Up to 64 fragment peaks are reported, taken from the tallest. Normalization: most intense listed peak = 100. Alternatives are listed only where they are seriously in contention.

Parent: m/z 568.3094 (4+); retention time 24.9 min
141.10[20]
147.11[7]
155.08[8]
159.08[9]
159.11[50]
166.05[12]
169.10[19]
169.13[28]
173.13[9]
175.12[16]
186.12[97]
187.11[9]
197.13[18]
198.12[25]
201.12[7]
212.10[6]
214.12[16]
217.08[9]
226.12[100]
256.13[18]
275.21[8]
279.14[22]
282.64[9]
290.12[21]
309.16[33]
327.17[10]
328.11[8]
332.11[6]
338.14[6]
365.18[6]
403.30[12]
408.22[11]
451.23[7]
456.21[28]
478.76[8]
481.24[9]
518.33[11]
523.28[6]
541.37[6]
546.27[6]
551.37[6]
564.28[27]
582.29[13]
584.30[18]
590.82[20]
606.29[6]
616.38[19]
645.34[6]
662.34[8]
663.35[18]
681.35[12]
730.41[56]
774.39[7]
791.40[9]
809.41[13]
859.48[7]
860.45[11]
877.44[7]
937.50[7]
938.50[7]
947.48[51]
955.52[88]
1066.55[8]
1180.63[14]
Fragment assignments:
| m/z | ion |
|---|---|
| 147.11 | y1 +K |
| 275.21 | y2 +K |
| 403.30 | y3 +K |
| 518.33 | y4 +D |
| 730.41 | y6 +PD |
| 955.52 | y8 +PQ |
| 1180.63 | y10 +PQ |
| 590.82 | y10(2+) |
| 214.12 | b2 +NV |
| 938.50 | y8-NH3 |
| 1066.55 | y9-NH3 |
| 451.23 | b5-H2O |
| 877.44 | b9-NH3 |
| 186.12 | a2 |
| 256.13 | int PGT |
| 309.16 | int TPQ-H2O |
| 327.17 | int TPQ |
| 328.11 | int PDD |
| 456.21 | int PDDK |
| 481.24 | int PGTPQ |
| 523.28 | int PQTVP |
| 582.29 | int PGTPQT |
| 584.30 | int PDDKK |
Leading candidate: NVPGTPQTVPVPQPQPDDKKK
Probability correct: 90%
Modifications: none; Formula: C100H164N28O32; Error: +0.8 ppm; Intensity explained: 44%; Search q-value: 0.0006; Organism: Madurella mycetomatis; Observed mass: 2269.208 Da; Order taken from the database: N1-V2, P3-V11, P12-Q13, P14-Q15, P16-D17

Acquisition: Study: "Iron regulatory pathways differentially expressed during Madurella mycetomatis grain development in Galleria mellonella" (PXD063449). In terms of species, the sample is from Madurella mycetomatis. Conditions of this sample: strain: MM55; material: mycelia; treatment: iron limitation; time: 7 days; medium: iron-deplete yeast nitrogen base with glucose and glutamine, pH 6.5; extract: SDS lysate, FASP tryptic digest. The peptides result from digestion with trypsin. Fragmentation by HCD; spectra measured on Q Exactive.